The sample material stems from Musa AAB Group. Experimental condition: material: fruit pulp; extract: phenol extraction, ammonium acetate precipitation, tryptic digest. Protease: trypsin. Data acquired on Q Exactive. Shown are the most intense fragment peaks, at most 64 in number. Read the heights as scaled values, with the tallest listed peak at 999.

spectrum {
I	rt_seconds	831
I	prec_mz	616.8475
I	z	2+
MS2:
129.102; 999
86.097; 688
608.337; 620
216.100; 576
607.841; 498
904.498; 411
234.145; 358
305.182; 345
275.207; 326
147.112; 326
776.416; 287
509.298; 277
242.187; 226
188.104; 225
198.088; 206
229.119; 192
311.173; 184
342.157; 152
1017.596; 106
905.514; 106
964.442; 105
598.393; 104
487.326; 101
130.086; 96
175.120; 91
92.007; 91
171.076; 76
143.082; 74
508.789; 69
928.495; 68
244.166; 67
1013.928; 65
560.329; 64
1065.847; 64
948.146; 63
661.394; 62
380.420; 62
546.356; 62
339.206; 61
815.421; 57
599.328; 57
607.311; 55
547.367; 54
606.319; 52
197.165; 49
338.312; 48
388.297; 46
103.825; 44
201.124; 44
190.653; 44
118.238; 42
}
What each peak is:
y1 +K	147.112
y2 +S	234.145
y3 +A	305.182
y5 +KI	546.356
y6 +D	661.394
y7 +D	776.416
y8 +K	904.498
y9 +I	1017.596
y9²⁺	509.298
b2 +NT	216.100
b7	815.421
b8 +I	928.495
y1-H2O	129.102
y1-NH3	130.086
b2-H2O	198.088
b3-H2O	311.173
a2	188.104
p-H2O²⁺	607.841
p-NH3²⁺	608.337
int IK	242.187
immonium L/I	86.097
Interpretation: NTIKDDKIASK
Confidence: 0.99
Molecular formula: C52H93N15O19 | Mass error: +2.6 ppm | Intensity explained: 73% | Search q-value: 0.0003